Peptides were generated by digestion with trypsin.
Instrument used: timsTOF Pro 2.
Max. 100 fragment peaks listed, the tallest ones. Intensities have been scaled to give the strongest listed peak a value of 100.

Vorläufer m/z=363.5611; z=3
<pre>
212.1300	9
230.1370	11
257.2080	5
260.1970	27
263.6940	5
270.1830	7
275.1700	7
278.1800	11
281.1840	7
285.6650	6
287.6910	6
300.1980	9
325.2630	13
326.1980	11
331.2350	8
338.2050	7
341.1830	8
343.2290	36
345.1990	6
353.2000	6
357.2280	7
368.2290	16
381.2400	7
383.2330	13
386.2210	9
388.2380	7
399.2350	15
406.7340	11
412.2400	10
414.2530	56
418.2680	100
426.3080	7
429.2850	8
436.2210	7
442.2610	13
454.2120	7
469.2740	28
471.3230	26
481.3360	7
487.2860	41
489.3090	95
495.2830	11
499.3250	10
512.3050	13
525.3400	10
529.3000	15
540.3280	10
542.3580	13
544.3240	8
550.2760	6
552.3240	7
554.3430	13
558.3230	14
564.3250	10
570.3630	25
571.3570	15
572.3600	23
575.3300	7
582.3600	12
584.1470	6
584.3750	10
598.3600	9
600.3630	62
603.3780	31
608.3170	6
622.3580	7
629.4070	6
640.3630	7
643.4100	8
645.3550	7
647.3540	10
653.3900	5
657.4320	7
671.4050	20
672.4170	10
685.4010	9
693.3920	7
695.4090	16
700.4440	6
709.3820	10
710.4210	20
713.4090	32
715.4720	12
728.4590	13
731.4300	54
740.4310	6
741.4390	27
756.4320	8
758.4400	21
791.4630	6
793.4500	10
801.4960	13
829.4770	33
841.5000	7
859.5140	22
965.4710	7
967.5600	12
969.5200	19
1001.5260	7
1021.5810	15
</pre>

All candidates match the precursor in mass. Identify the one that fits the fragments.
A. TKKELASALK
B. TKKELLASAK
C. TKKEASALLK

Choice A, TKKELASALK. Looking at matched b and y ions, we get 11 for A, 6 for B and 7 for C.

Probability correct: 99%
Fragment matches: 418.27 (y4); 489.31 (y5); 600.36 (b5); 731.43 (y7); 487.29 (b4); 829.48 (b8); 713.41 (y7-H2O); 469.27 (b4-H2O); 260.20 (y2); 859.51 (y8); 758.44 (b7); 671.41 (b6); 582.36 (b5-H2O); 406.73 (b8-NH3²⁺); 499.33 (KKEL internal); 584.38 (y6-H2O); 643.41 (a6); 331.24 (y3); 841.50 (y8-H2O); 740.43 (b7-H2O); 653.39 (b6-H2O)